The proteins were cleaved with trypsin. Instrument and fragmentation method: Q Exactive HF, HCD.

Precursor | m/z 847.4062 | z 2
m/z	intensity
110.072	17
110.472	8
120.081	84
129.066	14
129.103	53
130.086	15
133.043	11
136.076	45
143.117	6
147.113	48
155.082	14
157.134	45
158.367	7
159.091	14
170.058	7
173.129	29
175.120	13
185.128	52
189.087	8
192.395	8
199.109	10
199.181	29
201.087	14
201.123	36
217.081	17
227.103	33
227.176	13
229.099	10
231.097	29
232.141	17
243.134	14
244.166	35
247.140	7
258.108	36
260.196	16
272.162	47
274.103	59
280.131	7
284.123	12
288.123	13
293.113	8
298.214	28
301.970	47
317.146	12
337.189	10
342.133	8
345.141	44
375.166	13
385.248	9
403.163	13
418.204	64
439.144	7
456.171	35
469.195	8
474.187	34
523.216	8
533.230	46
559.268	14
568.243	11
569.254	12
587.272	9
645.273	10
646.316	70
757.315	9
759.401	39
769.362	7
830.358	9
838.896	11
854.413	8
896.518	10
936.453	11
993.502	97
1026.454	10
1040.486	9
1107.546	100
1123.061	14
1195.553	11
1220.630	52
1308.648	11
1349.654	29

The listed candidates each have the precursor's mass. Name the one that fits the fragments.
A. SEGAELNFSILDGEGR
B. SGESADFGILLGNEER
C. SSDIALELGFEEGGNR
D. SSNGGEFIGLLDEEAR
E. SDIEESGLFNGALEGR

Option A, SEGAELNFSILDGEGR.

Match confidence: 99%
Marked peaks: 120.081 imm. F, 129.066 internal GA, 173.129 internal SI-CO, 175.120 y(1), 189.087 a(2), 199.181 internal IL-CO, 201.087 internal AE, 201.123 internal SI, 217.081 b(2), 227.176 internal IL, 232.141 y(2), 243.134 internal EL, 258.108 internal EGA, 274.103 b(3), 317.146 a(4), 345.141 b(4), 418.204 y(4), 456.171 b(5)-H2O, 474.187 b(5), 533.230 y(5), 569.254 b(6)-H2O, 587.272 b(6), 646.316 y(6), 759.401 y(7), 830.358 b(8)-H2O, 838.896 precursor-NH3 2+, 993.502 y(9), 1107.546 y(10), 1220.630 y(11), 1349.654 y(12)